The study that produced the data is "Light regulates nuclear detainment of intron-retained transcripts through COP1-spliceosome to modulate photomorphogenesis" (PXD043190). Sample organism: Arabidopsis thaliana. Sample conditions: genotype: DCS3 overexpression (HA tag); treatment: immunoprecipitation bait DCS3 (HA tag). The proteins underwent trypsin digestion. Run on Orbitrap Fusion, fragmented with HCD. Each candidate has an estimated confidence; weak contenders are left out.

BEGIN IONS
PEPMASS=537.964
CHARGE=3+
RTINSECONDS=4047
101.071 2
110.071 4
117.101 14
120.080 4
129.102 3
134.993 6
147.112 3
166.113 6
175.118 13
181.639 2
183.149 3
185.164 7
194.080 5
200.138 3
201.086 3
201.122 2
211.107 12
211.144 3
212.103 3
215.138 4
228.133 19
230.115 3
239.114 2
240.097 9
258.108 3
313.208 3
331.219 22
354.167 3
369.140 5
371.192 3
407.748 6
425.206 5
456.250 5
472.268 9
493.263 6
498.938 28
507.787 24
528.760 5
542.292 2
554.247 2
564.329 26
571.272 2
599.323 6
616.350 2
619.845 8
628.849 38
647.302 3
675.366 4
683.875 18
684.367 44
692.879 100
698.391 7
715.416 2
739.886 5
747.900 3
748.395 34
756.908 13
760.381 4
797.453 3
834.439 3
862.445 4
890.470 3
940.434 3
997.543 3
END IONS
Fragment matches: 175.118 is y1 +R; 331.219 is y2 +R; 166.113 is y2(2+); 616.350 is y5 +GLD; 715.416 is y6 +V; 407.748 is y7(2+) +V; 472.268 is y8(2+) +E; 507.787 is y9(2+) +A; 564.329 is y10(2+) +L; 628.849 is y11(2+) +E; 692.879 is y12(2+) +Q; 756.908 is y13(2+) +Q; 228.133 is b2 +VQ; 313.208 is y2-H2O; 599.323 is y5-NH3; 698.391 is y6-NH3; 797.453 is y7-NH3; 997.543 is y9-NH3; 619.845 is y11-H2O(2+); 683.875 is y12-H2O(2+); 684.367 is y12-NH3(2+); 747.900 is y13-H2O(2+); 748.395 is y13-NH3(2+); 211.107 is b2-NH3; 200.138 is a2; 201.086 is int. AE; 240.097 is int. QE-H2O; 258.108 is int. QE; 371.192 is int. QEL; 101.071 is imm Q
Assignment: VQQELAEVVGLDRR - 99%
Theoretical neutral mass: 1610.8740 Da; Matched intensity: 74%; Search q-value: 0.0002; Neutral mass: 1610.870 Da; Residues whose order the peaks leave open: G10-D12